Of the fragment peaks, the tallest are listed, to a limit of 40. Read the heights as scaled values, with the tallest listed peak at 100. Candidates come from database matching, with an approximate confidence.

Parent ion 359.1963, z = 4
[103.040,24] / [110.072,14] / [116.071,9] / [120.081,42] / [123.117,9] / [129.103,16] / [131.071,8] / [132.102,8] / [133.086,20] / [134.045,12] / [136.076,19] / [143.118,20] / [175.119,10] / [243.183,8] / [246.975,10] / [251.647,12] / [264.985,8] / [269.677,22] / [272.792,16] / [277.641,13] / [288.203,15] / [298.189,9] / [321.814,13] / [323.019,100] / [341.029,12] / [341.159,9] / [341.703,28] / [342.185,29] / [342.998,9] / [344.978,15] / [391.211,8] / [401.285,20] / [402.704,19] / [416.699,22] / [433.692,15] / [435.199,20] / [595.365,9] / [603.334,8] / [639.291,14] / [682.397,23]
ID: YRDFGLSGHILR
Match probability: 99%
Mods: none
Molecular formula: C65H100N20O17
Theoretical neutral mass: 1432.7575 Da
Matched intensity: 35%
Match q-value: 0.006
Observed mass: 1432.756 Da
Annotated peaks: 120.081: imm(F); 341.703: y6++; 682.397: y6+; 269.677: y4++; 401.285: y3+; 435.199: b3+; 136.076: imm(Y); 288.203: y2+; 110.072: imm(H); 639.291: b5+; 175.119: y1+; 595.365: y5+; 298.189: y5++

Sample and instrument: Sample species: Arabidopsis thaliana. Sample details: material: Leaf; genotype: wild type; treatment: salicylic acid. Digestion enzyme: trypsin. Acquired on Q Exactive HF.